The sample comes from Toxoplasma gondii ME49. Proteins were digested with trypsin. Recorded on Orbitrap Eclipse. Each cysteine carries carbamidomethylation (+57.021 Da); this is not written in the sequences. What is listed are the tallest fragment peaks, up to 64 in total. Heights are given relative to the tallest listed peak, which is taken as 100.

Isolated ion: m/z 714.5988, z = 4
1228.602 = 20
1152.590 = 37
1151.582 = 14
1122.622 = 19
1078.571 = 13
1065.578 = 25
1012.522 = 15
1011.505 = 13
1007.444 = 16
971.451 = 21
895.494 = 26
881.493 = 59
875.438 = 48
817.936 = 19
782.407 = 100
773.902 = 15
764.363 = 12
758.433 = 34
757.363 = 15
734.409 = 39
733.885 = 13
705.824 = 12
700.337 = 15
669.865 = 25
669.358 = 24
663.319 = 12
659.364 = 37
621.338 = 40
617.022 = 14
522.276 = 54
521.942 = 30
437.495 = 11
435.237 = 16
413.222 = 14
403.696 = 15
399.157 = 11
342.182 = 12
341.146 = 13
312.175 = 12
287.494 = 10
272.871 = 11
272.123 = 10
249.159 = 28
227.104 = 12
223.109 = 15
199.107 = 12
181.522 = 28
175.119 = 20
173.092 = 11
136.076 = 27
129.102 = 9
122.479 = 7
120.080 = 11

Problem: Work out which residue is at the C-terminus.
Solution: The residue is arginine (R).

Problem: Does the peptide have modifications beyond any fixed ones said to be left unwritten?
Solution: No reportable modification.

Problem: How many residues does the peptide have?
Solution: A total of 27 residues.

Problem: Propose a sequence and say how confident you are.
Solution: YSPPFATADGVDAPENTGGLHVFSLHR [very high, 99%]

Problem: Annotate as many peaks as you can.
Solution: y1 = 175.119 | y2 = 312.175 | y5 = 659.364 | y6 = 758.433 | y7 = 895.494 | y10 = 1122.622 | y12++ = 669.358 | y13++ = 733.885 | y14++ = 782.407 | y14+++ = 521.942 | y15++ = 817.936 | y16++ = 875.438 | b6 = 663.319 | b7 = 764.363 | b10 = 1007.444 | y14-NH3++ = 773.902 | a2 = 223.109 | AT internal = 173.092 | PE-CO internal = 199.107 | PE internal = 227.104 | DGV internal = 272.123 | PEN internal = 341.146 | PPF internal = 342.182 | PPFA internal = 413.222 | Imm-F = 120.080 | Imm-Y = 136.076 | y14+++ 13C = 522.276 | y12++ 13C = 669.865

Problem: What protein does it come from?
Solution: Enhancer of polycomb-like protein (TGME49_225000, S8EXA0), residues 943 to 969.

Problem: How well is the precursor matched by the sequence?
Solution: From the calculated m/z, 714.5991, an error of -0.5 ppm follows.

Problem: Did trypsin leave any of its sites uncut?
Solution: No missed sites.